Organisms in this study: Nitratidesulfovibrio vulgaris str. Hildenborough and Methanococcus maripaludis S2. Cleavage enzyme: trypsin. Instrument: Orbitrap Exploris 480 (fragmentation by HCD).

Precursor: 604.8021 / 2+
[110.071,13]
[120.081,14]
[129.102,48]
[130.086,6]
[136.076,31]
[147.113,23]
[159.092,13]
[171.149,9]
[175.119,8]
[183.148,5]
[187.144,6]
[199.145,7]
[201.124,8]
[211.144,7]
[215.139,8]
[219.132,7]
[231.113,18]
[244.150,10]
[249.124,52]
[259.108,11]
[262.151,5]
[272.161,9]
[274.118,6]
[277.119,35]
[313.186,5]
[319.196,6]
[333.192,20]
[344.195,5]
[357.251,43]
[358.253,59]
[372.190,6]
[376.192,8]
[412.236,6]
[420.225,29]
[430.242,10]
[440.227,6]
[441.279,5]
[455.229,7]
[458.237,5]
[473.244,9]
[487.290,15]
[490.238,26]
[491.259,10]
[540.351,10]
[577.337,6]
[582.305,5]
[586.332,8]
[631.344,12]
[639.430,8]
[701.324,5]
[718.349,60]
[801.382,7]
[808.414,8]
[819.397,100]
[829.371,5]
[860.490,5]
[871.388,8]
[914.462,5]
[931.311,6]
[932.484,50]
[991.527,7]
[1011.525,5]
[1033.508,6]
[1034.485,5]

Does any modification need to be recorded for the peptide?
Modifications to report: none.

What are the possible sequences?
EFLTDLNNSR
Match confidence: high, 99%

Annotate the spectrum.
120.08 -> Imm-F | 175.12 -> y1 | 187.14 -> internal-LT-CO | 215.14 -> internal-LT | 249.12 -> a2 | 259.11 -> b2-H2O | 262.15 -> y2 | 277.12 -> b2 | 372.19 -> b3-H2O | 376.19 -> y3 | 473.24 -> b4-H2O | 490.24 -> y4 | 701.32 -> y6-NH3 | 718.35 -> y6 | 801.38 -> y7-H2O | 819.40 -> y7 | 932.48 -> y8 | 1034.49 -> b9
Likely interfering peptide: VKNVVVYPYAHLSSDLGSPATAK, 4+, precursor 604.83. Ions: 147.11 -> y1 | 319.20 -> y3 | 441.28 -> b4 | 487.29 -> y5 | 540.35 -> b5 | 631.34 -> y7